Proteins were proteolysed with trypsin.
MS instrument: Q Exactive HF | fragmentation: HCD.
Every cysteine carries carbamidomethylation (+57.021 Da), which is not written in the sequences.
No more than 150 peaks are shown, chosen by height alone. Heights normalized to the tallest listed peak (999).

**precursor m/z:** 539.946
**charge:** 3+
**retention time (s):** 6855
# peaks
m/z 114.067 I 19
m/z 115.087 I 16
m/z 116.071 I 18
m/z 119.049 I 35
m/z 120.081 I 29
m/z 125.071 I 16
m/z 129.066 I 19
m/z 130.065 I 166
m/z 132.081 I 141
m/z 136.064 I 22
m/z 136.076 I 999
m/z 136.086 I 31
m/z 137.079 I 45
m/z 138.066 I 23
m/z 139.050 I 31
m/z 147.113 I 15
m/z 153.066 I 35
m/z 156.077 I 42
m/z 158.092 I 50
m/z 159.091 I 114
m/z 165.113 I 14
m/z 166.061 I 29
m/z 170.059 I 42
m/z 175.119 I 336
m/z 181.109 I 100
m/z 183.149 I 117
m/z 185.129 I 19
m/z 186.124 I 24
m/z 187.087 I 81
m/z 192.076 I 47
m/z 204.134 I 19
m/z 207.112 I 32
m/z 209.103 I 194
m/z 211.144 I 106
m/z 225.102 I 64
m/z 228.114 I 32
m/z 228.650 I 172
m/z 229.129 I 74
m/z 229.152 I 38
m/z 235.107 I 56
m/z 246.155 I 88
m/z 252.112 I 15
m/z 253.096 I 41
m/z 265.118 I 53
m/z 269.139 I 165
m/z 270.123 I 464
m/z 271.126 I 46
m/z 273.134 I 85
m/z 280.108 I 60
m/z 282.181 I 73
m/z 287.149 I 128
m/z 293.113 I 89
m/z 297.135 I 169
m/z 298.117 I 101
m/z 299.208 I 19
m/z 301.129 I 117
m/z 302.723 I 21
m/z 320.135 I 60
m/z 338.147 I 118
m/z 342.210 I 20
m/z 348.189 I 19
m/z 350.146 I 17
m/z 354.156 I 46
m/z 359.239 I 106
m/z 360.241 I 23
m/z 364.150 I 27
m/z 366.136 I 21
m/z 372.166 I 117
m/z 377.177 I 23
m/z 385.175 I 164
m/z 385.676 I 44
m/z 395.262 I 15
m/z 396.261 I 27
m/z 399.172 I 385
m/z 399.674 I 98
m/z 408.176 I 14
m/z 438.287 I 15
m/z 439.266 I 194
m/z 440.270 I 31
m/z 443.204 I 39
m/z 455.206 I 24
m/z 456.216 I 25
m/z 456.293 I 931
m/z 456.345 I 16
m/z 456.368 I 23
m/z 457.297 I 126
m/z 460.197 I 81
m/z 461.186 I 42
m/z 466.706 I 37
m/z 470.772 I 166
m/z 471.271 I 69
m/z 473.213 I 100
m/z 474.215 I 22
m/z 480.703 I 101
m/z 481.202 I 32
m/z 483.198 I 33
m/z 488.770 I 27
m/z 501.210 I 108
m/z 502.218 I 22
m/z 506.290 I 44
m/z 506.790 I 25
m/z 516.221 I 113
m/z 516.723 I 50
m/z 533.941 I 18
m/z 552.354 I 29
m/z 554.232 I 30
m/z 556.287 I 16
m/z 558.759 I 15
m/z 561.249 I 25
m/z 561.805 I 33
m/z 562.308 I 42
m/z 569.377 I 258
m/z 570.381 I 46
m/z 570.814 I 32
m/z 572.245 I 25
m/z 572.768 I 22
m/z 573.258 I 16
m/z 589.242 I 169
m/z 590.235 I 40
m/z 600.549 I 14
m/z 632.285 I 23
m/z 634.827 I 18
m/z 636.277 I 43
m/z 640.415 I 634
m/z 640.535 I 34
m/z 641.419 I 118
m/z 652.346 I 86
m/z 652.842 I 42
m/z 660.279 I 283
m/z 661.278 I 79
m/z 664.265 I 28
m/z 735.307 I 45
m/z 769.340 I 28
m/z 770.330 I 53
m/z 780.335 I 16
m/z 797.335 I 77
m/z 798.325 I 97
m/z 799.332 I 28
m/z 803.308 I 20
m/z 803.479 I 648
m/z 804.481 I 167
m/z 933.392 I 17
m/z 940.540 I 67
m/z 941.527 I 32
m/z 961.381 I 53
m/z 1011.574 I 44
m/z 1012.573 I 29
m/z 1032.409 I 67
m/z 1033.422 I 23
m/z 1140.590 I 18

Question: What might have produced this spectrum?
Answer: QWYEAHYALPLAR
How sure: very strong

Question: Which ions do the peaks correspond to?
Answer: 175.12 (y1), 246.16 (y2), 359.24 (y3), 456.29 (y4), 228.65 (y4++), 569.38 (y5), 640.42 (y6), 803.48 (y7), 940.54 (y8), 470.77 (y8++), 1011.57 (y9), 506.29 (y9++), 570.81 (y10++), 652.35 (y11++), 408.18 (b6++), 158.09 (y1-NH3), 229.13 (y2-NH3), 342.21 (y3-NH3), 439.27 (y4-NH3), 552.35 (y5-NH3), 561.81 (y10-H2O++), 297.14 (b2-H2O), 298.12 (b2-NH3), 460.20 (b3-H2O), 461.19 (b3-NH3), 589.24 (b4-H2O), 660.28 (b5-H2O), 797.34 (b6-H2O), 798.33 (b6-NH3), 399.17 (b6-H2O++), 961.38 (b7-NH3), 480.70 (b7-H2O++), 516.22 (b8-H2O++), 572.77 (b9-H2O++), 573.26 (b9-NH3++), 287.15 (a2), 533.94 (p-H2O+++), 181.11 (int AH-CO), 183.15 (int LP-CO), 185.13 (int AL), 207.11 (int YA-CO), 209.10 (int AH), 211.14 (int LP), 235.11 (int YA), 265.12 (int YE-CO), 273.13 (int HY-CO), 282.18 (int ALP), 293.11 (int YE), 301.13 (int HY), 320.14 (int EAH-H2O), 338.15 (int EAH), 364.15 (int YEA), 372.17 (int AHY), 443.20 (int AHYA), 501.21 (int YEAH), 136.08 (imm Y), 159.09 (imm W), 137.08 (imm Y M+1), 229.15 (y4++ M+1), 360.24 (y3 M+1), 399.67 (b6-H2O++ M+1), 440.27 (y4-NH3 M+1), 457.30 (y4 M+1), 471.27 (y8++ M+1), 481.20 (b7-H2O++ M+1), 502.22 (int YEAH M+1), 506.79 (y9++ M+1), 516.72 (b8-H2O++ M+1), 562.31 (y10-H2O++ M+1), 570.38 (y5 M+1), 641.42 (y6 M+1), 652.84 (y11++ M+1), 661.28 (b5-H2O M+1), 799.33 (b6-NH3 M+1), 804.48 (y7 M+1), 1012.57 (y9 M+1)

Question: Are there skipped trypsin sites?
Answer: None.

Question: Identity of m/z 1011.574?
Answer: The ion y9 gives the peak at m/z 1011.574; it corresponds to the last 9 residues (AHYALPLAR), charge 1+.

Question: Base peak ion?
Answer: The peak at m/z 136.076 is the ion imm Y, which here means the immonium ion of tyrosine.

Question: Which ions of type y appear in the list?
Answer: y1, y2, y3, y4, y5, y6, y7, y8, y9, y10 and y11.